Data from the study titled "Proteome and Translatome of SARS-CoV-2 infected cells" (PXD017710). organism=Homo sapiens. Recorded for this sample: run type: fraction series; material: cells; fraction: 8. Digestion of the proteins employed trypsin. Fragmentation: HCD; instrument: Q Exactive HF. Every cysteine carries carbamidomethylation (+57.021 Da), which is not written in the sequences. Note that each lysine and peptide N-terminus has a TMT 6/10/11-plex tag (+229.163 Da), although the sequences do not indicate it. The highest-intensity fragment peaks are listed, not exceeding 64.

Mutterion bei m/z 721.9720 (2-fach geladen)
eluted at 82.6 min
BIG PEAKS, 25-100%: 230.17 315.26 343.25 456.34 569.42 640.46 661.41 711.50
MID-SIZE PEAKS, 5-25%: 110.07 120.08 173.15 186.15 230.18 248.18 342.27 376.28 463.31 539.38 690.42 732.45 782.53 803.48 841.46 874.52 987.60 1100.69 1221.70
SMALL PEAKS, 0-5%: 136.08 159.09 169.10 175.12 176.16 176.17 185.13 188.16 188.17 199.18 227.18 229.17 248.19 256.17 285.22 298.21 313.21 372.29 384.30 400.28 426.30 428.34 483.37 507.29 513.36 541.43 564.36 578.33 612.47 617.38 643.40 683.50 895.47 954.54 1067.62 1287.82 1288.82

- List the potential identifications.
  ILLAAAPTSK (99%)

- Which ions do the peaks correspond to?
  376.28 -> y1 | 463.31 -> y2 | 564.36 -> y3 | 661.41 -> y4 | 732.45 -> y5 | 803.48 -> y6 | 874.52 -> y7 | 987.60 -> y8 | 1100.69 -> y9 | 343.25 -> b1 | 456.34 -> b2 | 569.42 -> b3 | 640.46 -> b4 | 711.50 -> b5 | 782.53 -> b6 | 643.40 -> y4-H2O | 315.26 -> a1 | 428.34 -> a2 | 541.43 -> a3 | 612.47 -> a4 | 683.50 -> a5 | 169.10 -> internal AP | 185.13 -> internal LA | 199.18 -> internal LL-CO | 227.18 -> internal LL | 256.17 -> internal LAA | 298.21 -> internal LLA | 230.17 -> tag ion